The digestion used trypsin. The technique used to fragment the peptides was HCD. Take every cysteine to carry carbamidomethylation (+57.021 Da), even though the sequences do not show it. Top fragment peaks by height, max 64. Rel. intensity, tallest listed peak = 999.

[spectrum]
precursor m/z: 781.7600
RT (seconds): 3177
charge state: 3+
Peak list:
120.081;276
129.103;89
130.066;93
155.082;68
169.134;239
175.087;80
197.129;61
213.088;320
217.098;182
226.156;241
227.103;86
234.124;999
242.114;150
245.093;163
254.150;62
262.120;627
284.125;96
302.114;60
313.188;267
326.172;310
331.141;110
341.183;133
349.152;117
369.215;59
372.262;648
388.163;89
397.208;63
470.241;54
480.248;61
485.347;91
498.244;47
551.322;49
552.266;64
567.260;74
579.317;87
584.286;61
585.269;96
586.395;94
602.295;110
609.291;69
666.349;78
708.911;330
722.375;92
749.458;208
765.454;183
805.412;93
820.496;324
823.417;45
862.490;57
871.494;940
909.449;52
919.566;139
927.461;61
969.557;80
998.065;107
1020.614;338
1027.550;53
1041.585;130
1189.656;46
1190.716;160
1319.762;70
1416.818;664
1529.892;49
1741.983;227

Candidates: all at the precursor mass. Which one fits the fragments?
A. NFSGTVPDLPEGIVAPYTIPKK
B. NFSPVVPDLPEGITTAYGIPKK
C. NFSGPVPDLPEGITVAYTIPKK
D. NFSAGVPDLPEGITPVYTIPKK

The answer is C. The b and y ion matches total 9 for A, 6 for B, 22 for C and 8 for D.

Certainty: 99%
Assignments:
372.262 → y_3 +PKK
485.347 → y_4 +I
586.395 → y_5 +T
749.458 → y_6 +Y
820.496 → y_7 +A
919.566 → y_8 +V
1020.614 → y_9 +T
1190.716 → y_11 +GI
1319.762 → y_12 +E
1416.818 → y_13 +P
708.911 → y_13²⁺
1529.892 → y_14 +L
765.454 → y_14²⁺
1741.983 → y_16 +PD
871.494 → y_16²⁺
969.557 → y_18²⁺ +PV
998.065 → y_19²⁺ +G
1041.585 → y_20²⁺ +S
262.120 → b_2 +NF
349.152 → b_3 +S
602.295 → b_6 +GPV
927.461 → b_9 +PDL
129.103 → y_1-H2O
862.490 → y_16-H2O²⁺
245.093 → b_2-NH3
331.141 → b_3-H2O
388.163 → b_4-H2O
584.286 → b_6-H2O
585.269 → b_6-NH3
909.449 → b_9-H2O
234.124 → a_2
155.082 → int GP
169.134 → int PV-CO
197.129 → int PV
213.088 → int PD
226.156 → int PK
227.103 → int PE
242.114 → int SGP
254.150 → int GPV
284.125 → int PEG
326.172 → int PDL
341.183 → int SGPV
397.208 → int LPEG
552.266 → int PDLPE
609.291 → int PDLPEG
120.081 → immonium F